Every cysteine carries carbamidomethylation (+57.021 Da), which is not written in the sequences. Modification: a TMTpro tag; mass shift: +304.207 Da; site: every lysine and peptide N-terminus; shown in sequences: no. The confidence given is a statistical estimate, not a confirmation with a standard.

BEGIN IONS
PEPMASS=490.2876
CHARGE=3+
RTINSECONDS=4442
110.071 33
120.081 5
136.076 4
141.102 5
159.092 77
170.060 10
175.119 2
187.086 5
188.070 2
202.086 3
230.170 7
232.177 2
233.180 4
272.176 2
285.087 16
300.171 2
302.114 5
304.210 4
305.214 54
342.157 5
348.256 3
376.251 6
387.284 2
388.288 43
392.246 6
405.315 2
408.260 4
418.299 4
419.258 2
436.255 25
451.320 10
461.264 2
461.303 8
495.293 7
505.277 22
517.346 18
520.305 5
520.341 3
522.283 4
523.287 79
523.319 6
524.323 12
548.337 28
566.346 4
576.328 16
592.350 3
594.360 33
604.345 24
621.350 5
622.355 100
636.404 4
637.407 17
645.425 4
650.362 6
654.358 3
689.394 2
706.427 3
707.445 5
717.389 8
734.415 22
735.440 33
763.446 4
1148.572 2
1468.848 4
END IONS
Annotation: 451.320 [y1]; 548.337 [y2]; 734.415 [y3]; 436.255 [b1]; 523.287 [b2]; 622.355 [b3]; 735.440 [b4]; 717.389 [y3-17]; 505.277 [b2-18]; 604.345 [b3-18]; 408.260 [a1]; 495.293 [a2]; 594.360 [a3]; 707.445 [a4]; 1468.848 [p]; 272.176 [internal-IW-28]; 300.171 [internal-IW]; 159.092 [imm. W]; 305.214 [whole tag]
Suggested sequence: MSVIWD(-h2o)K 0.90
Formula: C56[13C]14H111N11[15N]4O16S; Calculated monoisotopic mass: 1467.8405 Da; Explained intensity: 64%; Bond coverage: 6 of 6

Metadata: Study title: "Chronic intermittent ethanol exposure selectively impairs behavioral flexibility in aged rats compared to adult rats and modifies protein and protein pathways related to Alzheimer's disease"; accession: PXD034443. The sample is from Rattus norvegicus. Experimental condition: material: hippocampus; time: aged (70 weeks old at start); tmt mix: ethanol gavage and water gavage rats; fraction: 15. Digestion was done with trypsin. The instrument in this experiment was Q Exactive HF.